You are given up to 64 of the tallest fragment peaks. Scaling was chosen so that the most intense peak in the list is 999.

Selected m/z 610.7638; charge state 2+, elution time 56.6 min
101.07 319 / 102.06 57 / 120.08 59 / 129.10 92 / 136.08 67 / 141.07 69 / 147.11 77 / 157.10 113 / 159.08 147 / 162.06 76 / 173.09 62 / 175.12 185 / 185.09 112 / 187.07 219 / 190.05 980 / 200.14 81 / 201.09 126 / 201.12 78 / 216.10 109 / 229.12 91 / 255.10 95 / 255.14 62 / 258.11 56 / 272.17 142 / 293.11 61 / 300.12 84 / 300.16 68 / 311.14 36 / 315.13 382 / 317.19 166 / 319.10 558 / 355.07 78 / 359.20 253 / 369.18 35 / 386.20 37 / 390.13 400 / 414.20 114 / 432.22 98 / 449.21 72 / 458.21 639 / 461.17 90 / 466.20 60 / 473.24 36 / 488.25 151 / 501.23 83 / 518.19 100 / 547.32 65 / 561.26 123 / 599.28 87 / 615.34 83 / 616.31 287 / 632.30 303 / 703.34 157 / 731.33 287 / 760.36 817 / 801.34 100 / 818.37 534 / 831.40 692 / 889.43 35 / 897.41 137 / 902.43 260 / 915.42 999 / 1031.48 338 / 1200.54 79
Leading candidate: [Acetyl]-M[Oxidation]EAAGAAEDAAR, 0.99
Modified residues: acetylation on the N-terminus and oxidation on M1
Formula: C47H77N15O21S
Theoretical neutral mass: 1219.5139 Da
Cleavages seen: 10 of 11
From protein: Solute carrier family 35 member F2 (SLC35F2, E1C0P8)
Order not fixed by the main ion series: none
Labelled peaks: 175.12 = y1; 317.19 = y3; 432.22 = y4; 561.26 = y5; 632.30 = y6; 703.34 = y7; 760.36 = y8; 831.40 = y9; 902.43 = y10; 1031.48 = y11; 190.05 = b1; 319.10 = b2; 390.13 = b3; 461.17 = b4; 518.19 = b5; 255.10 = b2-CH4SO; 162.06 = a1; 159.08 = int DA-CO; 173.09 = int EA-CO; 187.07 = int DA; 201.09 = int EA; 258.11 = int DAA; 102.06 = imm(E)

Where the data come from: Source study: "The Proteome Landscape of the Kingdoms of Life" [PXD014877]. The protease here was trypsin. Note that the data were acquired on Q Exactive with HCD fragmentation.